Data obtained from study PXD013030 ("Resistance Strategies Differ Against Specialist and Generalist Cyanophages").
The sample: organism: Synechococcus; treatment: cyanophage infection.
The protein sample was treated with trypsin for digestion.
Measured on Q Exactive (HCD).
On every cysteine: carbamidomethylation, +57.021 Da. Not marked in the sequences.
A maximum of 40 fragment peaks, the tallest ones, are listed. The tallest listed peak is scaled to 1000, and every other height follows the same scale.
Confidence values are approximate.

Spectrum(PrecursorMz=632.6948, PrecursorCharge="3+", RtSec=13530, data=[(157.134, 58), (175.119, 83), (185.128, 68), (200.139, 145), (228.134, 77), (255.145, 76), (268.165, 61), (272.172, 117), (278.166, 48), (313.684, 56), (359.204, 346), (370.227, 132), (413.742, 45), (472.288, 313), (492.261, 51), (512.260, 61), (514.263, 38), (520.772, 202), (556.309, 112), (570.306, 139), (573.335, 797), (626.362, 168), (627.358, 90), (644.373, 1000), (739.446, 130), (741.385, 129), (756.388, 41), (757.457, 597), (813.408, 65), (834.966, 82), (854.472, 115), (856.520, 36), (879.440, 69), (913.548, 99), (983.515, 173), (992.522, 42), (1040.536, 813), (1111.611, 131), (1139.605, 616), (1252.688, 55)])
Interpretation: NLLREDLEGVLATLSPR (90%)
PTMs: none
Molecular formula: C82H142N24O27
Calculated mass: 1895.0476 Da
Share of listed intensity explained: 94%
Bonds covered: 13 of 16
Precursor neutral mass: 1895.063 Da
What each peak is:
175.119  y1
272.172  y2
359.204  y3
472.288  y4
573.335  y5
644.373  y6
757.457  y7
856.520  y8
913.548  y9
834.966  y15^2+
228.134  b2
626.362  b5
313.684  b5^2+
741.385  b6
854.472  b7
983.515  b8
492.261  b8^2+
1040.536  b9
520.772  b9^2+
1139.605  b10
570.306  b10^2+
1252.688  b11
255.145  y2-NH3
556.309  y5-NH3
278.166  y5-H2O^2+
739.446  y7-H2O
370.227  y7-H2O^2+
512.260  b9-NH3^2+
200.139  a2
1111.611  a10
157.134  internal LA-CO
185.128  internal LA
514.263  internal LRED